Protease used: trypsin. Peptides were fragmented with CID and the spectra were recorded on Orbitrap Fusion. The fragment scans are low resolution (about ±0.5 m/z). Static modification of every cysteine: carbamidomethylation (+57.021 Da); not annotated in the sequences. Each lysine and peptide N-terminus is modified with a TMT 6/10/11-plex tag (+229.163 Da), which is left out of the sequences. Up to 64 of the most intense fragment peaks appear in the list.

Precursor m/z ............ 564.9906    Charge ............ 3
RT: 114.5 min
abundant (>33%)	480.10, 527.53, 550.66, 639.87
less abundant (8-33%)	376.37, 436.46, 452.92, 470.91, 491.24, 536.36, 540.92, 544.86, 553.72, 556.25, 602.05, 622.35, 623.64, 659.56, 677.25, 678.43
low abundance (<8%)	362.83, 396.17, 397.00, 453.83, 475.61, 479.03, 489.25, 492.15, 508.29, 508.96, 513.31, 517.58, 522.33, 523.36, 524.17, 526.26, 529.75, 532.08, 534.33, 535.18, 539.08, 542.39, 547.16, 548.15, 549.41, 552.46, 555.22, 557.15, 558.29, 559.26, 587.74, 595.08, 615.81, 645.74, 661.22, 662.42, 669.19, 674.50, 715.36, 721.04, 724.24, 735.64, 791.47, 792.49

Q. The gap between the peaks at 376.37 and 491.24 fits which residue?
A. The observed gap, 114.87, agrees with the residue mass of aspartate (D), 115.03.

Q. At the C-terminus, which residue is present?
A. Lysine, i.e. K.

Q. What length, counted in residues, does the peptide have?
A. Peptide length = 10 residues.

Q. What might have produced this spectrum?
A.
1. LHLMFSLMDK (confidence 99%)

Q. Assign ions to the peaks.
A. {"y7^2+": 550.66, "b7-18^2+": 527.53, "b6^2+ or b2": 480.10, "y3": 622.35, "b9^2+": 659.56, "b6-18^2+": 470.91, "y2": 491.24, "b7^2+": 536.36, "y1": 376.37, "b8^2+": 602.05, "b5^2+": 436.46, "y2 isotope": 492.15}

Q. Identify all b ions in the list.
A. b5, b7, b8 and b9.